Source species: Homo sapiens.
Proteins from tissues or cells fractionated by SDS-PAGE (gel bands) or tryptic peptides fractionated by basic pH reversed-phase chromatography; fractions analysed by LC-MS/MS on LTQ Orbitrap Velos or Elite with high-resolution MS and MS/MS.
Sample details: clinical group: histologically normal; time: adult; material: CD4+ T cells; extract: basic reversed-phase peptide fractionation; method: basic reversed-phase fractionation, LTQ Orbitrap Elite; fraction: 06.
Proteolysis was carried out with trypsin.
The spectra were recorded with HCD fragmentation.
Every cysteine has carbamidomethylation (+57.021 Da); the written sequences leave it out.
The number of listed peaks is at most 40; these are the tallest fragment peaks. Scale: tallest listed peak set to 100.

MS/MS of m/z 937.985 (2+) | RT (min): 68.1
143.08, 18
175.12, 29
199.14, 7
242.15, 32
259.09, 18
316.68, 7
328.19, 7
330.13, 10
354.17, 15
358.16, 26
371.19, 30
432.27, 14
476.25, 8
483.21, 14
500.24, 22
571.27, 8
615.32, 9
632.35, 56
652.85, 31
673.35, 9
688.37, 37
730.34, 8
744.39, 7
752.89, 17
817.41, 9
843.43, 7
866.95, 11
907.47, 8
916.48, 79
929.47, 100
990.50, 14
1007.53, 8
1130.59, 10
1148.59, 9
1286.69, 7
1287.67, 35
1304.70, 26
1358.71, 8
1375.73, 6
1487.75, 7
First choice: [Carbamyl]-VVEEAPSIFLDAETRR
ID confidence: 99%
Other contenders: nothing close
Calculated mass: 1873.9534 Da
Backbone bonds with an ion: 9 of 15
Protein: Propionyl-CoA carboxylase alpha chain, mitochondrial (PCCA, P05165)
Protein's organism: Homo sapiens
Neutral mass: 1873.955 Da
Order not fixed by the main ion series: P6-I8, F9-D11, A12-E13, T14-R15
Peak identities: 175.12 (y1); 432.27 (y3); 632.35 (y5); 1007.53 (y8); 1304.70 (y11); 652.85 (y11(2+)); 1375.73 (y12); 688.37 (y12(2+)); 752.89 (y13(2+)); 817.41 (y14(2+)); 866.95 (y15(2+)); 143.08 (b1); 242.15 (b2); 371.19 (b3); 500.24 (b4); 571.27 (b5); 615.32 (y5-17); 730.34 (y6-17); 843.43 (y7-17); 990.50 (y8-17); 1286.69 (y11-18); 1287.67 (y11-17); 1358.71 (y12-17); 1487.75 (y13-17); 929.47 (precursor-17(2+)); 259.09 (int. EE); 330.13 (int. EEA); 358.16 (int. VEE); 673.35 (int. PSIFLD)